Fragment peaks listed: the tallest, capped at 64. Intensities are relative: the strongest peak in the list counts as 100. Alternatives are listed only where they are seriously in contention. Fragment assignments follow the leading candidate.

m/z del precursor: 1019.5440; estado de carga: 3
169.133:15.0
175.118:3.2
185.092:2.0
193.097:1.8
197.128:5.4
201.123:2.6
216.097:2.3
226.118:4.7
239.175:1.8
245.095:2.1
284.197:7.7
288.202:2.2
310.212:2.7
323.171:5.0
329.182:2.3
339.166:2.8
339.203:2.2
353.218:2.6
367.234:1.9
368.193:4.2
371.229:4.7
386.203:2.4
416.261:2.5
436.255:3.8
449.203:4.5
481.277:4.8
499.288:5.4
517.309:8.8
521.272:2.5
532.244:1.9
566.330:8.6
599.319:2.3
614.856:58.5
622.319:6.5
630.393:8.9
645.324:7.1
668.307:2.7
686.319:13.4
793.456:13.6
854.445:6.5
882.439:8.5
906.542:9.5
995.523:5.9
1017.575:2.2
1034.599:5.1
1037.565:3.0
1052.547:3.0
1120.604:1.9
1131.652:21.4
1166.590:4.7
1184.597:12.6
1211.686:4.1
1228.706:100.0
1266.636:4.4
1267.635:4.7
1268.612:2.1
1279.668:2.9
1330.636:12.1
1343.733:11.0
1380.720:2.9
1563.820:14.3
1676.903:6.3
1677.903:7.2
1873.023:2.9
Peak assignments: {"y1 +R": 175.118, "y2 +L": 288.202, "y3 +Q": 416.261, "y4 +T": 517.309, "y5 +L": 630.393, "y6 +Y": 793.456, "y7 +L": 906.542, "y8 +Q": 1034.599, "y9 +P": 1131.652, "y9^2+": 566.330, "y10 +P": 1228.706, "y10^2+": 614.856, "y11 +D": 1343.733, "y13 +GY": 1563.820, "y14 +L": 1676.903, "y16 +PV": 1873.023, "y23^2+": 1279.668, "b3 +GLL": 284.197, "b4 +S": 371.229, "b5 +Q": 499.288, "b11": 1037.565, "b12 +M[Oxidation]": 1184.597, "b14 +PV": 1380.720, "y8-NH3": 1017.575, "y10-NH3": 1211.686, "b4-H2O": 353.218, "b5-H2O": 481.277, "b12-CH4SO": 1120.604, "b12-H2O": 1166.590, "internal PV-CO": 169.133, "internal PS": 185.092, "internal PV": 197.128, "internal LS": 201.123, "internal SQ": 216.097, "internal QP": 226.118, "internal M[Oxidation]P": 245.095, "internal PVL": 310.212, "internal PPQ": 323.171, "internal LSQ": 329.182, "internal PGPS": 339.166, "internal PQL": 339.203, "internal PVLG": 367.234, "internal PPQL": 436.255, "internal LGYD": 449.203, "internal PSSLM[Oxidation]": 532.244, "internal PPQLY": 599.319, "internal PVLGYD": 645.324, "y14 isotope": 1677.903}
Call: GLLSQPGPSSLM[Oxidation]PVLGYDPPQLYLTQLR
Probability correct: 99%
PTMs: oxidation on M12
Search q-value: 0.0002
Protein match: Nucleolar protein 6 (NOL6, Q9H6R4)
Position in protein: 1036-1063
Neutral mass: 3055.610 Da
Stretches of unproven order: G1-L3, P6-L11, P13-V14, G16-Y17

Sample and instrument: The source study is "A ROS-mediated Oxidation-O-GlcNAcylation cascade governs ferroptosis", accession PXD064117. Material from Homo sapiens was analysed. Recorded for this sample: material: gel band of OGT protein; extract: SDS-PAGE in-gel trypsin digest. Digestion enzyme: trypsin. Which instrument and fragmentation? Orbitrap Fusion Lumos and HCD.